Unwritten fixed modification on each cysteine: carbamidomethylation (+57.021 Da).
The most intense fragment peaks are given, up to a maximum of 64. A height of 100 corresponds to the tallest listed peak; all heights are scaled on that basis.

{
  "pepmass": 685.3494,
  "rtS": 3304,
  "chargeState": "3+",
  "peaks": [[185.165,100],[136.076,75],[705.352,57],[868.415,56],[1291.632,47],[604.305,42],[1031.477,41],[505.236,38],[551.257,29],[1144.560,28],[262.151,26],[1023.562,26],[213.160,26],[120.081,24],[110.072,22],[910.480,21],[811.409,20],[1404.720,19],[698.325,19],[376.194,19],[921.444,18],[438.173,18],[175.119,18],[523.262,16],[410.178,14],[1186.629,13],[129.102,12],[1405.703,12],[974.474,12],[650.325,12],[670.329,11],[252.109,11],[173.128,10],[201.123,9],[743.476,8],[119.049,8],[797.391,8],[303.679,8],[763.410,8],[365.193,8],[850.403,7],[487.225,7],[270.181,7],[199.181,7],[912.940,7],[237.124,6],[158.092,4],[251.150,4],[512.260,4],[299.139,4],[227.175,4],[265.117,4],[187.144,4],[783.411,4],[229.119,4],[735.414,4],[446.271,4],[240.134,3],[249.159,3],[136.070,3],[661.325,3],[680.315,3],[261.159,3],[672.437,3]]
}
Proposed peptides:
1) LVGEGGHLFLYYTVENSR (confidence 99%)
Modifications: none | Calculated monoisotopic mass: 2053.0269 Da | Precursor mass error: -0.3 ppm | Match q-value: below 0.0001 | Neutral mass: 2053.026 Da | Stretches of unproven order: L1-V2, E4-H7
Peak annotations: 185.17: a2 | 136.08: imm(Y) | 705.35: y6 | 868.42: y7 | 1291.63: y10 | 604.31: y5 | 1031.48: y8 | 505.24: y4 | 1144.56: y9 | 262.15: y2 | 1023.56: b10 | 213.16: b2 | 120.08: imm(F) | 110.07: imm(H) | 910.48: b9 | 1404.72: y11 | 376.19: y3 | 921.44: y16²⁺ | 175.12: y1 | 1186.63: b11 | 650.33: b7 | 252.11: internal-GGH | 173.13: internal-TV-CO | 201.12: internal-TV | 763.41: b8 | 365.19: internal-GGHL | 850.40: y7-H2O | 487.23: y4-H2O | 270.18: b3 | 912.94: y16-NH3²⁺ | 237.12: internal-YT-CO | 158.09: y1-NH3 | 251.15: internal-HL | 265.12: internal-YT | 229.12: internal-VE | 735.41: a8 | 261.16: internal-LF

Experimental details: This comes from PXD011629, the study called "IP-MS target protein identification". Recorded for this sample: material: SDS-PAGE gel band of immunoprecipitate; treatment: immunoprecipitation with monoclonal antibody; extract: antibody pull-down, in-gel digest. Digestion: trypsin. Which fragmentation method? HCD.